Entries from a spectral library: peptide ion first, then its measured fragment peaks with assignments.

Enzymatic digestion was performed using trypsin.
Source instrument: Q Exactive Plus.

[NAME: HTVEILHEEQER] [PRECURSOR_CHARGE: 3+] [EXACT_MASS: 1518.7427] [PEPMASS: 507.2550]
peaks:
110.07 (100%) imm H
115.09 (2%)
120.08 (3%)
129.10 (11%)
130.09 (3%)
136.08 (4%)
147.11 (7%)
155.08 (2%)
166.10 (2%)
173.13 (8%) internal-TV-CO
175.12 (11%) y(1)
183.11 (3%) internal-TV-H2O
187.14 (3%)
195.09 (4%)
201.12 (8%) internal-TV
211.12 (2%) a(2)
215.14 (6%) internal-EI-CO
226.12 (3%)
229.12 (5%) internal-VE
239.11 (12%) b(2)
243.13 (3%) internal-EI
251.15 (2%) internal-LH
298.14 (2%)
330.17 (6%) internal-TVE
333.19 (2%)
340.15 (2%)
343.21 (3%)
384.70 (3%)
406.72 (2%) b(7)-H2O^2+
414.18 (24%) y(6)^2+
414.24 (3%)
415.73 (4%) b(7)^2+
432.22 (7%) y(3)
443.25 (2%) internal-TVEI
449.21 (3%) b(4)-H2O
457.76 (2%)
467.22 (9%) b(4)
470.73 (5%) y(7)^2+
501.25 (29%) precursor-H2O^3+
527.27 (5%) y(8)^2+
543.29 (3%)
552.31 (3%) a(5)
561.26 (15%) y(4)
562.30 (5%) b(5)-H2O
580.31 (11%) b(5)
591.79 (4%) y(9)^2+
616.31 (3%)
641.33 (6%) y(10)^2+
641.82 (6%) y(10)^2+ iso1
672.30 (3%) y(5)-H2O
675.38 (9%) b(6)-H2O
690.30 (37%) y(5)
691.85 (9%) y(11)^2+
693.39 (8%) b(6)
696.84 (6%)
749.33 (2%)
768.40 (2%)
772.39 (5%)
797.33 (3%)
827.36 (26%) y(6)
898.37 (2%)
940.45 (8%) y(7)
1053.52 (3%) y(8)
1182.56 (3%) y(9)
Match probability: 99%

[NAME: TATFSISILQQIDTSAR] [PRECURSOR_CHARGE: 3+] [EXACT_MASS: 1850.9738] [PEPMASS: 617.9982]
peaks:
136.08 (39%)
145.10 (17%) a(2)
173.09 (21%) b(2)
173.13 (10%)
175.12 (37%) y(1)
235.14 (53%)
242.15 (13%) internal-LQ
404.20 (12%)
434.24 (48%) y(4)
435.23 (10%)
450.73 (12%) y(8)-H2O^2+
549.26 (100%) y(5)
600.29 (16%)
616.38 (16%)
662.34 (56%) y(6)
672.33 (37%)
790.41 (62%) y(7)
901.44 (15%) y(8)-NH3
918.46 (52%) y(8)
919.45 (13%)
972.56 (38%)
1031.55 (18%) y(9)
1192.99 (12%)
Match probability: 99%

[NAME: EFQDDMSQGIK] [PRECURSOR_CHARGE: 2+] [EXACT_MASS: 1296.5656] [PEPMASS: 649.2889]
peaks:
101.07 (31%) imm Q
102.06 (3%) a(1)
104.05 (4%) imm M
110.07 (4%)
120.08 (21%) imm F
129.10 (52%) y(1)-H2O
130.09 (13%) y(1)-NH3
136.08 (17%)
147.11 (24%) y(1)
171.11 (3%) internal-GI
175.12 (11%)
200.10 (3%)
201.12 (6%)
227.07 (3%)
231.11 (42%)
242.19 (6%) y(2)-H2O
244.09 (4%) internal-QD
244.13 (3%)
249.12 (39%) a(2)
259.11 (16%) b(2)-H2O
272.17 (100%)
275.17 (3%)
276.13 (4%) internal-FQ
277.12 (4%) b(2)
317.22 (14%) y(3)
387.16 (19%) b(3)-H2O
397.13 (3%)
445.28 (4%) y(4)
497.28 (3%)
502.23 (12%) y(9)-H2O^2+
532.31 (24%) y(5)
587.28 (5%)
599.34 (3%)
617.21 (9%) b(5)-H2O
639.82 (3%)
663.35 (16%) y(6)
700.36 (12%)
712.42 (4%)
744.87 (5%)
778.37 (18%) y(7)
893.40 (46%) y(8)
1004.44 (17%) y(9)-NH3
1005.42 (5%)
1021.46 (14%) y(9)
1027.53 (22%)
1057.52 (19%)
Match probability: 99%

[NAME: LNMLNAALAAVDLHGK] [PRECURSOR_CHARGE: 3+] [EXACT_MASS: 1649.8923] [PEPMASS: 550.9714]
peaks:
115.09 (4%)
120.08 (7%)
129.10 (7%) y(1)-H2O
143.12 (5%)
144.08 (15%)
157.13 (6%) internal-AL-CO
170.09 (6%)
183.11 (27%)
185.13 (5%) internal-AL
186.09 (16%) internal-NA
200.14 (14%) a(2)
204.13 (14%) y(2)
211.11 (27%) b(2)-NH3
217.14 (20%)
218.10 (8%) internal-NM-CO
228.13 (81%) b(2)
229.13 (4%)
246.09 (14%) internal-NM
256.16 (7%) internal-AAL
257.12 (26%) internal-NAA
266.15 (21%)
299.17 (7%) internal-LNA
325.19 (5%)
341.19 (27%) y(3)
342.15 (20%) b(3)-NH3
353.18 (5%)
359.17 (30%) b(3)
370.21 (19%) y(7)^2+
405.72 (14%) y(8)^2+
427.24 (8%)
454.28 (22%) y(4)
455.28 (6%)
497.79 (4%) y(10)^2+
501.25 (6%)
536.28 (4%)
544.25 (5%)
569.30 (41%) y(5)
590.33 (14%) y(12)^2+
598.27 (4%)
607.33 (5%)
657.33 (14%) b(6)
668.37 (39%) y(6)
711.35 (17%) b(7)-NH3
712.37 (4%)
728.37 (7%) b(7)
739.41 (72%) y(7)
792.43 (5%) y(8)-H2O
810.44 (100%) y(8)
923.53 (62%) y(9)
994.57 (32%) y(10)
1065.60 (14%) y(11)
1179.65 (15%) y(12)
Match probability: 99%

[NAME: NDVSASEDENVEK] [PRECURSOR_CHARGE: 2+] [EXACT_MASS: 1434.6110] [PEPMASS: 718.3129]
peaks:
110.07 (3%)
129.10 (3%) y(1)-H2O
130.09 (3%) y(1)-NH3
131.08 (2%) internal-SA-CO
143.05 (1%)
147.11 (5%) y(1)
159.08 (1%) internal-SA
159.11 (1%) internal-VS-CO
167.05 (1%)
184.07 (10%)
185.06 (6%)
187.11 (11%) internal-VS
202.08 (20%) a(2)
212.07 (5%) b(2)-H2O
213.05 (4%) b(2)-NH3
230.08 (98%) b(2)
240.13 (3%)
258.14 (6%) y(2)-H2O
266.12 (1%)
270.11 (7%)
276.15 (6%) y(2)
284.12 (4%) internal-DVS-H2O
294.11 (4%)
301.15 (5%) a(3)
302.14 (2%) internal-DVS
311.13 (5%) b(3)-H2O
312.12 (9%) b(3)-NH3
329.15 (55%) b(3)
343.16 (1%) internal-ENV
353.11 (3%)
355.16 (3%)
359.12 (1%) internal-DEN
370.14 (5%)
371.16 (1%)
375.23 (4%) y(3)
381.14 (3%)
398.17 (9%) b(4)-H2O
399.15 (5%) b(4)-NH3
416.18 (8%) b(4)
424.18 (2%)
452.18 (2%)
469.20 (3%) b(5)-H2O
489.27 (9%) y(4)
575.20 (1%)
600.30 (1%) y(5)-H2O
618.31 (9%) y(5)
619.22 (1%)
656.25 (2%)
674.26 (3%)
733.34 (13%) y(6)
814.32 (3%)
815.31 (1%)
832.34 (5%)
833.33 (1%)
844.36 (2%) y(7)-H2O
862.38 (12%) y(7)
931.39 (2%) y(8)-H2O
949.41 (45%) y(8)
1002.44 (2%) y(9)-H2O
1020.45 (34%) y(9)
1089.47 (8%) y(10)-H2O
1090.45 (4%) y(10)-NH3
1107.48 (100%) y(10)
1206.55 (18%) y(11)
Match probability: 99%

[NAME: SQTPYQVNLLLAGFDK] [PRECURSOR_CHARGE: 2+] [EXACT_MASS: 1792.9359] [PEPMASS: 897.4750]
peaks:
126.06 (16%)
129.10 (8%) y(1)-H2O
136.08 (15%) imm Y
138.05 (19%)
144.07 (20%)
147.11 (9%) y(1)
168.07 (4%)
181.06 (12%)
186.08 (19%)
199.07 (13%) b(2)-NH3
199.11 (18%) internal-TP
200.14 (9%) internal-QV-CO
204.09 (26%)
216.10 (100%) b(2)
226.12 (4%)
227.10 (34%)
228.13 (4%) internal-QV
233.13 (19%) internal-PY-CO
238.08 (4%)
261.12 (16%) internal-PY
262.14 (11%) y(2)
271.14 (8%)
272.17 (16%)
282.11 (4%)
292.13 (4%) internal-YQ
294.18 (6%)
298.14 (4%)
299.14 (4%) b(3)-H2O
300.12 (10%) b(3)-NH3
316.15 (9%)
317.14 (43%) b(3)
324.16 (7%)
344.16 (10%)
389.18 (31%) internal-PYQ
395.19 (9%)
409.21 (8%) y(3)
453.20 (12%)
466.23 (30%) y(4)
488.25 (12%) internal-PYQV
520.27 (9%)
528.23 (8%)
537.27 (33%) y(5)
621.29 (6%)
650.35 (34%) y(6)
715.38 (7%) internal-PYQVNL
730.89 (4%) y(13)-NH3^2+
739.41 (56%) y(13)^2+
746.37 (3%)
763.43 (19%) y(7)
780.93 (19%) y(14)-H2O^2+
786.38 (4%) b(7)-H2O
789.93 (30%) y(14)^2+
828.47 (3%)
876.52 (15%) y(8)
888.96 (3%) precursor-NH3^2+
990.56 (47%) y(9)
1012.59 (4%)
1047.50 (3%)
1089.63 (48%) y(10)
1200.67 (9%) y(11)-NH3
1217.69 (33%) y(11)
1380.74 (20%)
1477.80 (98%) y(13)
1578.85 (23%) y(14)
Match probability: 99%